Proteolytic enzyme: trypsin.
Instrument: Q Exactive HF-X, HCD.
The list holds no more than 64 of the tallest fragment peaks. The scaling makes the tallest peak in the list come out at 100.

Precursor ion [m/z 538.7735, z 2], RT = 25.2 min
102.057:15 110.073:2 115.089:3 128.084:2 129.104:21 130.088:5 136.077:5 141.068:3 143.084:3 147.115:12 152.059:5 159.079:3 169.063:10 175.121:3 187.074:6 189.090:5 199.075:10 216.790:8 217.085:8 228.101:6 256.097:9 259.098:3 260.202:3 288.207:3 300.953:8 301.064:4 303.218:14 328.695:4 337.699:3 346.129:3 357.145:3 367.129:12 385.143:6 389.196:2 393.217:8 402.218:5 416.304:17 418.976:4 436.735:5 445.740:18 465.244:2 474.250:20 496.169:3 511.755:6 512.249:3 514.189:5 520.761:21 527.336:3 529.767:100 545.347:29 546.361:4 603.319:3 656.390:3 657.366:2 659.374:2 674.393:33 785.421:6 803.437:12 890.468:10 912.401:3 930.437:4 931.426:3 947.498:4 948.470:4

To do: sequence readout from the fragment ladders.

The precursor's neutral mass is 1075.532 Da, given m/z 538.7735 and charge 2+.

y series, read from the C-terminus, starting from water plus a proton (19.018):
y1 147.115: +128.097 = K
y2 303.218: +156.103 = R
y3 416.304: +113.086 = L/I
y4 545.347: +129.043 = E
y5 674.393: +129.046 = E
y6 803.437: +129.044 = E
y7 890.468: +87.031 = S
y8 947.498: +57.030 = G
Last y -> MH+ (whole peptide): 129.04 = E

The b-ion series, read from the N-terminus, with a start of 1.007 (one proton):
b? 187.074: +186.067 = a gap (could be W, or A + D, or E + G, in either order)
b? 930.437: +743.363 = a stretch that the mass alone does not identify
MH+ - H2O - last b ion: 128.09 = K

Peptide: EGSEEEIRK | calculated mass: 1075.515 Da. Note that the steps do not separate L from I.

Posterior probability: 0.99
Assignments: 102.06 a1, 129.10 y1-18, 130.09 y1-17, 147.12 y1, 159.08 a2, 169.06 b2-18, 187.07 b2, 189.09 internal-SE-28, 199.08 internal-SE-18, 217.09 internal-SE, 256.10 b3-18, 259.10 internal-EE, 303.22 y2, 328.70 y5-18^2, 337.70 y5^2, 346.13 internal-SEE, 385.14 b4-18, 393.22 y6-18^2, 402.22 y6^2, 416.30 y3, 436.74 y7-18^2, 445.74 y7^2, 465.24 y8-18^2, 474.25 y8^2, 514.19 b5-18, 527.34 y4-18, 529.77 parent-18^2, 545.35 y4, 656.39 y5-18, 657.37 y5-17, 674.39 y5, 785.42 y6-18, 803.44 y6, 890.47 y7, 930.44 b8, 947.50 y8